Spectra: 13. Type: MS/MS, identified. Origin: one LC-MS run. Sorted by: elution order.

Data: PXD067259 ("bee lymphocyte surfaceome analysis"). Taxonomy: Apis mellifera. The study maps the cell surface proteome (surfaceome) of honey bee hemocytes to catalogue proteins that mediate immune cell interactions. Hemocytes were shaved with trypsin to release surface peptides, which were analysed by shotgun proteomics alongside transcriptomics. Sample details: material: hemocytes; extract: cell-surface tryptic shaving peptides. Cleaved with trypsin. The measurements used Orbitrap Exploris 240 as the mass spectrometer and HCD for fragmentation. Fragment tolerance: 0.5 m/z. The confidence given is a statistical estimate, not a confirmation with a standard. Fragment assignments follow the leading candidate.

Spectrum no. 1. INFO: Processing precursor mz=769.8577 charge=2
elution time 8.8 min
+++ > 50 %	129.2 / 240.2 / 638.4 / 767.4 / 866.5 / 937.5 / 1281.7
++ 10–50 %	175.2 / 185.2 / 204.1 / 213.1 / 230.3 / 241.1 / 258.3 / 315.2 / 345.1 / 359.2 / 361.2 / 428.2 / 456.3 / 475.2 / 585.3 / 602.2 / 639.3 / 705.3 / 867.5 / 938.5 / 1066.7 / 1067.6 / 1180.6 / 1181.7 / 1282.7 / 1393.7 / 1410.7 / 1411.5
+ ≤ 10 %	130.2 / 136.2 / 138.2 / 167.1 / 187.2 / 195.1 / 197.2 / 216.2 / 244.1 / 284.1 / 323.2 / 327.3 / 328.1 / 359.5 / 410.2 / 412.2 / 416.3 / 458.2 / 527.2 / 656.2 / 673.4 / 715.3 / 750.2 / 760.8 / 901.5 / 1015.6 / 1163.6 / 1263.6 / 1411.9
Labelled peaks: Imm-Y at 136.2; y1 at 175.2; a2 at 230.3; b2-H2O at 240.2; b2 at 258.3; b3 at 359.2; y3 at 361.2; b4-NH3 at 456.3; y4-NH3 at 458.2; y4 at 475.2; b5-NH3 at 585.3; b5 at 602.2; y5 at 638.4; y5 M+1 at 639.3; b6 at 673.4; prec-H2O^2 at 760.8; y6 at 767.4; y7 at 866.5; y7 M+1 at 867.5; b8 at 901.5; y8 at 937.5; y8 M+1 at 938.5; y9 at 1066.7; y9 M+1 at 1067.6; y10-NH3 at 1163.6; y10 at 1180.6; y10 M+1 at 1181.7; y11-H2O at 1263.6; y11 at 1281.7; y11 M+1 at 1282.7; y12-NH3 at 1393.7; y12 at 1410.7; y12 M+1 at 1411.5
Putative peptide: KETNEAVEYNGER
Estimated confidence: secure
Intensity explained: 69%
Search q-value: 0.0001

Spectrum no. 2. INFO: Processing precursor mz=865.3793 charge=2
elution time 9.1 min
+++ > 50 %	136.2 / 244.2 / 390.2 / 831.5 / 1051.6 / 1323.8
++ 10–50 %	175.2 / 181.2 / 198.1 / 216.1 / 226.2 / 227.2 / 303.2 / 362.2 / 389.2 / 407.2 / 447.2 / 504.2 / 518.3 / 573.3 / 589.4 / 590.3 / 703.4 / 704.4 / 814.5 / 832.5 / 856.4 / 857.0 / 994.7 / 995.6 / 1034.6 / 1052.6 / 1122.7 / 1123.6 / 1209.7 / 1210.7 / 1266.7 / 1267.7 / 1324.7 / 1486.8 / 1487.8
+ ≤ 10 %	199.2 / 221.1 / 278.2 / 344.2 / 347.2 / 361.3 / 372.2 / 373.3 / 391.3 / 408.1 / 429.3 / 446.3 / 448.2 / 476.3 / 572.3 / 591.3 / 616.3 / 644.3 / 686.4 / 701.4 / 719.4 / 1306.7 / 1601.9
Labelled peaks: Imm-Y at 136.2; y1 at 175.2; a2 at 216.1; b2-H2O at 226.2; b2 at 244.2; y2 at 303.2; y3-H2O at 372.2; y3-NH3 at 373.3; b3-H2O at 389.2; y3 or b3-NH3 at 390.2; b3 at 407.2; b3 M+1 at 408.1; b4-H2O at 446.3; b4-NH3 at 447.2; b4-NH3 M+1 at 448.2; b5-NH3 at 504.2; y4 at 518.3; y5-NH3 at 572.3; y5 at 589.4; y6-NH3 at 686.4; y6 at 703.4; y6 M+1 at 704.4; b8-NH3 at 719.4; y7-NH3 at 814.5; y7 at 831.5; y7 M+1 at 832.5; prec-H2O^2 at 856.4; y8 at 994.7; y8 M+1 at 995.6; y9-NH3 at 1034.6; y9 at 1051.6; y9 M+1 at 1052.6; y10 at 1122.7; y10 M+1 at 1123.6; y11 at 1209.7; y11 M+1 at 1210.7; y12 at 1266.7; y12 M+1 at 1267.7; y13-NH3 at 1306.7; y13 at 1323.8; y13 M+1 at 1324.7; y14 at 1486.8; y14 M+1 at 1487.8; y15 at 1601.9
Putative peptide: QDYGGSAGYQNAQSQR
Estimated confidence: secure
Intensity explained: 84%
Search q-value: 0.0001

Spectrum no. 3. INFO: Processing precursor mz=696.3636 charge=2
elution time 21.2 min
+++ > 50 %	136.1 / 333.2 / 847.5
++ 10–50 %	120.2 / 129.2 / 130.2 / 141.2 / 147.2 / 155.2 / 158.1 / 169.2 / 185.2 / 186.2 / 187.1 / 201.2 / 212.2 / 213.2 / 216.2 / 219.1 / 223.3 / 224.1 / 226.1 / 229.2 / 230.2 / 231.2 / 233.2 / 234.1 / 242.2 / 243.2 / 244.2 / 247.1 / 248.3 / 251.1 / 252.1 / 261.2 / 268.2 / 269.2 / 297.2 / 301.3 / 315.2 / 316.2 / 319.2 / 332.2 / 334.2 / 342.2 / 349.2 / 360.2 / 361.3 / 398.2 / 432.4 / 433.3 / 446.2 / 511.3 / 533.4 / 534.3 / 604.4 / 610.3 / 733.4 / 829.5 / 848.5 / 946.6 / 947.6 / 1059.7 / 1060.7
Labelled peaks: y1-H2O at 129.2; y1-NH3 at 130.2; y1 at 147.2; a2 at 158.1; b2-NH3 at 169.2; b2 at 186.2; y2-H2O at 230.2; y2 at 248.3; y3-H2O at 301.3; b3-H2O at 315.2; y3 at 319.2; b3 at 333.2; y4 at 432.4; b4 at 446.2; y5 at 533.4; y6 at 604.4; y7 at 733.4; y8 at 847.5; y8 M+1 at 848.5; y9 at 946.6; y10 at 1059.7
Putative peptide: NAM[Oxidation]LVNEATLATK
Estimated confidence: secure
Intensity explained: 46%
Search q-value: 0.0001

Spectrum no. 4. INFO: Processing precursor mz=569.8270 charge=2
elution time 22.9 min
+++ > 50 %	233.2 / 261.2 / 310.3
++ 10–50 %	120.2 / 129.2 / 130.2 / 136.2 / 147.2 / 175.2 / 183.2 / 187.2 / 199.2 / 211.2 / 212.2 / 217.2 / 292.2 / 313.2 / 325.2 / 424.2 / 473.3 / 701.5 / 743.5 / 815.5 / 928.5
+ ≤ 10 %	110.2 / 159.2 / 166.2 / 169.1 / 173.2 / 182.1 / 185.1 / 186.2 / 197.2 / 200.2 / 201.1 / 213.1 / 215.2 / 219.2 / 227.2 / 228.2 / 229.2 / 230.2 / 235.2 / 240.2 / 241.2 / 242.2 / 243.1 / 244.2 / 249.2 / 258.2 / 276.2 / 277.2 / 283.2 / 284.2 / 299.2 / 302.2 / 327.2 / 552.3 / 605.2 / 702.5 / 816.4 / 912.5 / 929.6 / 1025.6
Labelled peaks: y1-H2O at 129.2; y1 at 147.2; a2 at 183.2; b2 at 211.2; y2-H2O at 258.2; y2 at 276.2; y4-NH3 at 473.3; y6 at 701.5; y6 M+1 at 702.5; y7 at 815.5; y7 M+1 at 816.4; y8 at 928.5; y8 M+1 at 929.6; y9 at 1025.6
Putative peptide: IPLNPNTLEK
Estimated confidence: secure
Intensity explained: 29%
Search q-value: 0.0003

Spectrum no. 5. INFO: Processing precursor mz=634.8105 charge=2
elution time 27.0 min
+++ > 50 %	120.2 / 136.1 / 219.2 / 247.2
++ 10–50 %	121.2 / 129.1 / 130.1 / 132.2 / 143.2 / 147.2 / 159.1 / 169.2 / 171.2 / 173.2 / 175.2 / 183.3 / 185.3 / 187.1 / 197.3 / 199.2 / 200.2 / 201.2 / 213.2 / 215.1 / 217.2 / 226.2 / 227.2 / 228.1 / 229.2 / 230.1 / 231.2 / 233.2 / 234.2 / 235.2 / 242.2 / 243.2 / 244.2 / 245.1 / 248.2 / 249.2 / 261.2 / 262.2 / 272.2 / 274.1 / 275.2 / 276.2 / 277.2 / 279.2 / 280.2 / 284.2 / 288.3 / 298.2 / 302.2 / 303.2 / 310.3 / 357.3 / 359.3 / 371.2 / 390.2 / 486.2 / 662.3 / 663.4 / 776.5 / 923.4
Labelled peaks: y1-H2O at 129.1; y1 at 147.2; a2 at 219.2; y2-H2O at 244.2; b2 at 247.2; y8 at 923.4
Putative peptide: FVVPTNSDFDK
Estimated confidence: probable
Intensity explained: 19%
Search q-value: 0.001

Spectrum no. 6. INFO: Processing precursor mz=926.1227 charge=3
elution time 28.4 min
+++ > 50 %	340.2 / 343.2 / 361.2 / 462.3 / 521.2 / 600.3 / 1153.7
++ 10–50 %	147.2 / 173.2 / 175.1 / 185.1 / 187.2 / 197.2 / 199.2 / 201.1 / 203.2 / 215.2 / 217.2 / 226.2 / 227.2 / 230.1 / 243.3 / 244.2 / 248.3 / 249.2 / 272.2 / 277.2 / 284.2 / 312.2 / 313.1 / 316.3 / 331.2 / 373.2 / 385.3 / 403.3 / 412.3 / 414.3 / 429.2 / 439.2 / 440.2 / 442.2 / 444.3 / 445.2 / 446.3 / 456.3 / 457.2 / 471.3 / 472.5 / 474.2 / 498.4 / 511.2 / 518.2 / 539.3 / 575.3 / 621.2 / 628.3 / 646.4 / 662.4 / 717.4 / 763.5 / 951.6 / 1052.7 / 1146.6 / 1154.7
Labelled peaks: y1 at 147.2; y2 at 248.3; b4-H2O at 343.2; b4 at 361.2; b5-H2O at 456.3; y4 at 462.3; b5 at 474.2; b6 or y5 at 575.3; b7 at 646.4; y6 at 662.4; b8 at 717.4; y7 at 763.5; y9 at 951.6; y10 at 1052.7; y11 at 1153.7; y11 M+1 at 1154.7
Putative peptide: SGSEITAATNSTTTTTVTTSTTSIDVTK
Estimated confidence: probable
Intensity explained: 33%
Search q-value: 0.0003

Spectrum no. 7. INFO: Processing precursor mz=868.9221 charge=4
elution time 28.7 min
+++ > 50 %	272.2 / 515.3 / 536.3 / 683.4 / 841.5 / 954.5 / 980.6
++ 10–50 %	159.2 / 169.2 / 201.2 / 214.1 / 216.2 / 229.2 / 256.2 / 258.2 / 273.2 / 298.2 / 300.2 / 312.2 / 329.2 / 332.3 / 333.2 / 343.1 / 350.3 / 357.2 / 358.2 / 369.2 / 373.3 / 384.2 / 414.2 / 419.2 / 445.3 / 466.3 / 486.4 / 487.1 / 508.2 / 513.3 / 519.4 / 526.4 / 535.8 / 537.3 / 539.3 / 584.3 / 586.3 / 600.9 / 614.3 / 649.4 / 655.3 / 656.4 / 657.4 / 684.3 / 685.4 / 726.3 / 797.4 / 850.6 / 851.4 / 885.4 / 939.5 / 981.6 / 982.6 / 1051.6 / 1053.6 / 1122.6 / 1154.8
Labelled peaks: b2 at 159.2; y2-NH3 at 201.2; y5^2 at 258.2; b7^2 or y3-H2O at 329.2; y5 at 515.3; y11^2 at 526.4; b11^2 at 535.8; b6 or y6 at 586.3; b7 at 657.4; y7 at 683.4; y7 M+1 at 684.3; b9 at 885.4; y10 at 980.6; y10 M+1 at 981.6; y11 at 1051.6; y12 at 1122.6
Putative peptide: SASKPDAPMNAEAAAAPASQEAAAAAAAPAEPAPAEAK
Estimated confidence: probable
Intensity explained: 31%
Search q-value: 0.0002

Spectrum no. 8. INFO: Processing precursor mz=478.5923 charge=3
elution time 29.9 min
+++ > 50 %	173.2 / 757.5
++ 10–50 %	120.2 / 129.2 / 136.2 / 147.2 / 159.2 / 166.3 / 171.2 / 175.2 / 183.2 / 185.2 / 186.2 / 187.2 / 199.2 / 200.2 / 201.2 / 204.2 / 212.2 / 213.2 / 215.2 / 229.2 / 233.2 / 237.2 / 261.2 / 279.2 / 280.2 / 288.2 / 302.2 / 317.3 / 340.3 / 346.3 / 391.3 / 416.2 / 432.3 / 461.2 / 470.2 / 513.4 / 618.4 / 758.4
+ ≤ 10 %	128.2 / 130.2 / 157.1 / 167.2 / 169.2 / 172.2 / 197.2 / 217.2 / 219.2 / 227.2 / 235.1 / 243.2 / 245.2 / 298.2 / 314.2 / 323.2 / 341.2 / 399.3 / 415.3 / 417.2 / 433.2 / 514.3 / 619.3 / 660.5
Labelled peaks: Imm-Y at 136.2; y1 at 147.2; a2 at 173.2; b2-H2O at 183.2; b2 at 201.2; y2 at 204.2; y3 at 317.3; y4-NH3 at 415.3; y4 at 432.3; b4 at 461.2; y5-H2O at 513.4; y6 at 618.4; y6 M+1 at 619.3
Putative peptide: VTYPNQISVDIGK
Estimated confidence: secure
Intensity explained: 33%
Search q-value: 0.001

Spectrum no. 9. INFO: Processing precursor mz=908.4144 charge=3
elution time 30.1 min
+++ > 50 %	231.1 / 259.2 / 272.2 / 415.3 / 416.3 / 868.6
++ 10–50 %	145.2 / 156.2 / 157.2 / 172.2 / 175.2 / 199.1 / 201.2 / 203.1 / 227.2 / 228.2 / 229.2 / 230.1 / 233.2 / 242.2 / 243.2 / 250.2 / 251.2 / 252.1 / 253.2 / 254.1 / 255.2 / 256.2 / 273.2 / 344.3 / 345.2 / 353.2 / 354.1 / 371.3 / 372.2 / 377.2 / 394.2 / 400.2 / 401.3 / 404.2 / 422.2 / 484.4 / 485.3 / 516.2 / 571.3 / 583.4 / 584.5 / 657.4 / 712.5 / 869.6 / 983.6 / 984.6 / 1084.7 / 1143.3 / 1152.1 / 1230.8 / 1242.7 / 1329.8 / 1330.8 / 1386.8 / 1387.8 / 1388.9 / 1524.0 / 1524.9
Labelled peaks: b2 at 145.2; y1 at 175.2; a3 at 231.1; b3-NH3 at 242.2; y2-NH3 or b5^2 at 255.2; b3 at 259.2; y2 at 272.2; y3-H2O at 353.2; y3 at 371.3; a4 at 394.2; b4-H2O at 404.2; b4 at 422.2; y4 at 484.4; y4 M+1 at 485.3; y5 at 583.4; y5 M+1 at 584.5; y6 at 712.5; y8 at 868.6; y8 M+1 at 869.6; y9 at 983.6; y10 at 1084.7; y12 at 1242.7; y13 at 1329.8; y13 M+1 at 1330.8; y14 at 1386.8; y14 M+1 at 1387.8; y15 at 1524.0; y15 M+1 at 1524.9
Putative peptide: SGNYSNDSNFNHGSGTTDGVEVLVPR
Estimated confidence: secure
Intensity explained: 57%
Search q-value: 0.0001

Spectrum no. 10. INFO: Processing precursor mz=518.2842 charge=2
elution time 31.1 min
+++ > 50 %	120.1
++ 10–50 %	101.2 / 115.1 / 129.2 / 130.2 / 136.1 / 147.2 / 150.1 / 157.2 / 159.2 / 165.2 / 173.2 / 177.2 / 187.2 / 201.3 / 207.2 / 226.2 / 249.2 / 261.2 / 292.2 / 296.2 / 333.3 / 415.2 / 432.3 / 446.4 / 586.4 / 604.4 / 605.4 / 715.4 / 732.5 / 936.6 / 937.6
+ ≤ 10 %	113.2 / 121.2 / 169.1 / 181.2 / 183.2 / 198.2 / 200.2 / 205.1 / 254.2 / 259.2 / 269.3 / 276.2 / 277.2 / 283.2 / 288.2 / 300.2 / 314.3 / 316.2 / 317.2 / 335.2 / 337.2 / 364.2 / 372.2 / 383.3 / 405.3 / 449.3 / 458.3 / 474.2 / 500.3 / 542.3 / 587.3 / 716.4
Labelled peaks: Imm-F at 120.1; a2 or y1-H2O at 129.2; y1 at 147.2; b2 at 157.2; Imm-W at 159.2; a3 at 276.2; y2-NH3 at 316.2; y2 at 333.3; b4-NH3 at 415.2; b4 at 432.3; y3 at 446.4; y5-H2O at 586.4; y5 at 604.4; y5 M+1 at 605.4; y6-NH3 at 715.4; y6-NH3 M+1 at 716.4; y6 at 732.5; y8 at 936.6; y8 M+1 at 937.6
Putative peptide: VGFQGTLWK
Estimated confidence: secure
Intensity explained: 47%
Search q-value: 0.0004

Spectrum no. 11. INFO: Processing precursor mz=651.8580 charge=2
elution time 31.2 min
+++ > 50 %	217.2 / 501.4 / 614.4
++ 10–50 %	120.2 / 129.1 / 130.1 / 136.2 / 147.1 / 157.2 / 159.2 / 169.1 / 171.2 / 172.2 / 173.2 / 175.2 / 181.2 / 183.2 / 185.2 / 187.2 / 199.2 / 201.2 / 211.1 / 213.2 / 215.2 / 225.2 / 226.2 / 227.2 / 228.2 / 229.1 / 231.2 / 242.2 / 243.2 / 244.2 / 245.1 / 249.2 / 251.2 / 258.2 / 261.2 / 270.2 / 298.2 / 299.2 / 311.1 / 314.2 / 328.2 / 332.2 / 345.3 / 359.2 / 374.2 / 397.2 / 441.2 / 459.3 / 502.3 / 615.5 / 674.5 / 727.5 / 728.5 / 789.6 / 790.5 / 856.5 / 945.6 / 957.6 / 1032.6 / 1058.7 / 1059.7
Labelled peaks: y1-H2O at 157.2; y1 at 175.2; a2 at 217.2; b2-H2O at 227.2; b2 at 245.1; b3-H2O at 328.2; y5 at 501.4; y5 M+1 at 502.3; y6 at 614.4; y6 M+1 at 615.5; y7 at 727.5; y7 M+1 at 728.5; y8 at 856.5; y9 at 957.6; y10 at 1058.7; y10 M+1 at 1059.7
Putative peptide: MLTTEIIPTAGR
Estimated confidence: secure
Intensity explained: 39%
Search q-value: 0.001

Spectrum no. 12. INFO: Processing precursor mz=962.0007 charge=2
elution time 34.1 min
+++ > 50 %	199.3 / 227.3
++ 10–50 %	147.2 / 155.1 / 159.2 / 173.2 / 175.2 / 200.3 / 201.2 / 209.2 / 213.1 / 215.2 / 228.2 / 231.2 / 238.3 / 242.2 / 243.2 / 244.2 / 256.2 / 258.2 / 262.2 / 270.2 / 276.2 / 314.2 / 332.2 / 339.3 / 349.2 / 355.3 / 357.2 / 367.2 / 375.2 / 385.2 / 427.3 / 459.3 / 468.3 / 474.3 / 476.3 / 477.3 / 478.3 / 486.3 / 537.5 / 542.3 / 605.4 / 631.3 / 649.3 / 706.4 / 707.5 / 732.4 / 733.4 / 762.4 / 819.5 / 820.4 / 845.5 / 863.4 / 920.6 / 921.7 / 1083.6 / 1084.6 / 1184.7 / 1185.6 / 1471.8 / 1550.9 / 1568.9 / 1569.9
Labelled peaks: y1 at 147.2; a2 at 199.3; b2-H2O at 209.2; b2 at 227.3; y2-H2O at 258.2; y2 at 276.2; b3 at 355.3; y3 at 375.2; y4-NH3 at 459.3; y4 at 476.3; y9^2 at 542.3; y5 at 605.4; y6 at 706.4; y6 M+1 at 707.5; y7 at 819.5; y7 M+1 at 820.4; y8 at 920.6; y8 M+1 at 921.7; y9 at 1083.6; y9 M+1 at 1084.6; y10 at 1184.7; y10 M+1 at 1185.6; y13 at 1471.8; y14 at 1568.9; y14 M+1 at 1569.9
Putative peptide: LLQPGTETYTITETVEK
Estimated confidence: secure
Intensity explained: 51%
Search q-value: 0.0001

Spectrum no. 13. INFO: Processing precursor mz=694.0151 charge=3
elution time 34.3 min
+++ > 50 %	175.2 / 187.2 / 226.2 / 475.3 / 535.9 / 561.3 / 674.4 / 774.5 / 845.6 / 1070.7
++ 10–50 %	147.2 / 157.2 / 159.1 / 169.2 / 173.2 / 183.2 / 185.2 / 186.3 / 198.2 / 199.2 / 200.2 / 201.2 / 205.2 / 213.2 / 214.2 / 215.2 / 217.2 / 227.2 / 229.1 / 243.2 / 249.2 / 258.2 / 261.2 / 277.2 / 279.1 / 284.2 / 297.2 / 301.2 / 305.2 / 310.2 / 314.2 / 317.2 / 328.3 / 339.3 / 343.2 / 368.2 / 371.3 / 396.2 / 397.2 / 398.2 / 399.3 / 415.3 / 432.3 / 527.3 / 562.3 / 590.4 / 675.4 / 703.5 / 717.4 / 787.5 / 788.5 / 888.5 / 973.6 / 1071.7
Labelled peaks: y1-H2O at 157.2; b2 at 159.1; y1 at 175.2; y2-NH3 at 229.1; y3 at 317.2; b7^2 at 339.3; y4 at 432.3; y5 at 561.3; y5 M+1 at 562.3; y6 at 674.4; y6 M+1 at 675.4; y7 at 787.5; y8 at 888.5
Putative peptide: SAPINHGTTSPETLLEDAAR
Estimated confidence: secure
Intensity explained: 24%
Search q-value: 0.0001